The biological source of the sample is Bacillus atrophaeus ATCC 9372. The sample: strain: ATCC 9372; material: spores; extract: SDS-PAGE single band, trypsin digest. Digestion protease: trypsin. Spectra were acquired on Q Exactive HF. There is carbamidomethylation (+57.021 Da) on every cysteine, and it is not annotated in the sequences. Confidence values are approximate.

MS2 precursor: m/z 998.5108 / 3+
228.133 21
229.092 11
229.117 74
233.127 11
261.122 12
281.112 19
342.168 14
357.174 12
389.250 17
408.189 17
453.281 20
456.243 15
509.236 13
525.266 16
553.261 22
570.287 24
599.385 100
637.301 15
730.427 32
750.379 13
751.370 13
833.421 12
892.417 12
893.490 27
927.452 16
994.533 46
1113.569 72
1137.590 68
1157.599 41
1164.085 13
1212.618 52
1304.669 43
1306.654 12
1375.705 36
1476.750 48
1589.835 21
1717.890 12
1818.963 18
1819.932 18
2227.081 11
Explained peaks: 389.250 (y3 +NKK); 599.385 (y5 +PI); 730.427 (y6 +M); 893.490 (y7 +Y); 994.533 (y8 +T); 1157.599 (y9 +Y); 1304.669 (y10 +F); 1375.705 (y11 +A); 1476.750 (y12 +T); 1589.835 (y13 +L); 1717.890 (y14 +Q); 1113.569 (y18++); 1164.085 (y19++ +T); 1212.618 (y20++ +P); 229.117 (b2 +VE); 456.243 (b4 +LN); 570.287 (b5 +N); 553.261 (b5-NH3); 750.379 (b7-H2O); 228.133 (internal LN); 229.092 (internal NN); 233.127 (internal PY-CO); 261.122 (internal PY); 357.174 (internal ELN); 408.189 (internal PYF); 453.281 (internal PINK); 509.236 (internal TPYF); 637.301 (internal PYFTQ)
Rank 1: VELNNPTPYFTQLTAFYTYMPINKK (99%)
Share of listed intensity explained: 79%; Cleavages seen: 16 of 24; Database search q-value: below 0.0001; Protein's organism: Bacillus atrophaeus; Precursor neutral mass: 2992.511 Da